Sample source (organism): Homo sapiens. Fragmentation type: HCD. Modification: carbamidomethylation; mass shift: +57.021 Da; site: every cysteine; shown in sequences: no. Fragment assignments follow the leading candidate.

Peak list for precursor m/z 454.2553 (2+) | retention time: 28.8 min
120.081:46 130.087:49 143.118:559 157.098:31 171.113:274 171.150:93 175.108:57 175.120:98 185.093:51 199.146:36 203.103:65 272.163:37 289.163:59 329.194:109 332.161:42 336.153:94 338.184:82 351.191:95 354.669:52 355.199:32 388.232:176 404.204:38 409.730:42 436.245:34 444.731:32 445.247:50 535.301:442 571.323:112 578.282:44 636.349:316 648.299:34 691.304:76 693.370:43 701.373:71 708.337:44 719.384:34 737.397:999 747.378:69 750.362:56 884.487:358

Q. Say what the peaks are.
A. 120.081 (imm. F), 143.118 (a2), 171.113 (b2), 175.108 (TT-CO internal), 175.120 (y1), 185.093 (TT-H2O internal), 203.103 (TT internal), 272.163 (b3), 289.163 (y2), 355.199 (b4-H2O), 388.232 (y3), 409.730 (y7-H2O(2+)), 445.247 (precursor-H2O(2+)), 535.301 (y4), 636.349 (y5), 719.384 (y6-H2O), 737.397 (y6)

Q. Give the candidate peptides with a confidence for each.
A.
1. AVTTFVNR | 99%

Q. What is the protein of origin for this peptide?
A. Hepatocyte growth factor-regulated tyrosine kinase substrate (HGS, O14964), residues 415 to 422.

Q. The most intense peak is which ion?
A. Ion: y6. m/z: 737.397. Corresponds to the last 6 residues (TTFVNR), charge 1+.